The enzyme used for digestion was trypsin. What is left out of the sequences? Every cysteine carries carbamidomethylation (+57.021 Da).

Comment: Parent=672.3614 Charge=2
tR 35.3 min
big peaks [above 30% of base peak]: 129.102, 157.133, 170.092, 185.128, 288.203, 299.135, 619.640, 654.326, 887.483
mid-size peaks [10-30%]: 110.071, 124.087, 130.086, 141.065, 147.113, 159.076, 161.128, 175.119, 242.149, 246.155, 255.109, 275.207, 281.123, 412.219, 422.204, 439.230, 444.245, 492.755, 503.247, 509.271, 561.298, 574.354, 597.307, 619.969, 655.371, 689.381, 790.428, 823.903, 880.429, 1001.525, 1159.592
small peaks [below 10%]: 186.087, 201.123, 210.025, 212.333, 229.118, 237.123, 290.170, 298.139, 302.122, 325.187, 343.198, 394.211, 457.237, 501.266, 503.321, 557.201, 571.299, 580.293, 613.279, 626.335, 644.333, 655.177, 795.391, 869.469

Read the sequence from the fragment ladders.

Precursor at m/z 672.3614 and 2+, hence neutral mass 1342.708 Da.

y fragments, read from the C-terminus, starting with one water and one proton (19.018):
y1 147.113: +128.095 = K
y2 275.207: +128.094 = K
y4 503.321: +228.114 = a mass that would fit D + L/I, or E + V
y5 574.354: +71.033 = A
y6 689.381: +115.027 = maybe D
y7 790.428: +101.047 = T
y8 887.483: +97.055 = P
y9 1001.525: +114.042 = N
y11 1159.592: +158.067 = a mass that would fit A + S, or G + T
Mass difference, last y ion to MH+: 184.12 = a mass that would fit A + L/I

b series, N-terminal residue first, counted from a proton (1.007):
b2 185.128: +184.121 = a mass that would fit A + L/I
b3 242.149: +57.021 = G
b4 343.198: +101.049 = T
b5 457.237: +114.039 = N

From these steps alone: <gap 184.121>GTNPT<gap 115.027>A<gap 228.114>KK.

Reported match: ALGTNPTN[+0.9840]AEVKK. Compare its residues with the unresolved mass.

AL accounts for the 184.121 gap (calc. 184.121).
N[+0.9840] accounts for the 115.027 gap (calc. 115.027).
EV accounts for the 228.114 gap (calc. 228.111).
The peptide's calculated mass is 1342.709 Da.

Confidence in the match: 99%
Ion assignments: 887.483 y8; 157.133 a2; 129.102 y1-H2O; 185.128 b2; 574.354 y5; 147.113 y1; 689.381 y6; 1159.592 y11; 1001.525 y9; 242.149 b3; 159.076 GT internal; 790.428 y7; 439.230 b5-H2O; 130.086 y1-NH3; 275.207 y2; 141.065 GT-H2O internal; 492.755 y9-NH3²⁺; 444.245 y8²⁺; 613.279 PTN[+0.9840]AEV internal; 325.187 b4-H2O; 580.293 y11²⁺; 571.299 y11-H2O²⁺; 501.266 y9²⁺; 229.118 EV internal; 869.469 y8-H2O; 503.321 y4; 457.237 b5; 201.123 EV-CO internal; 343.198 b4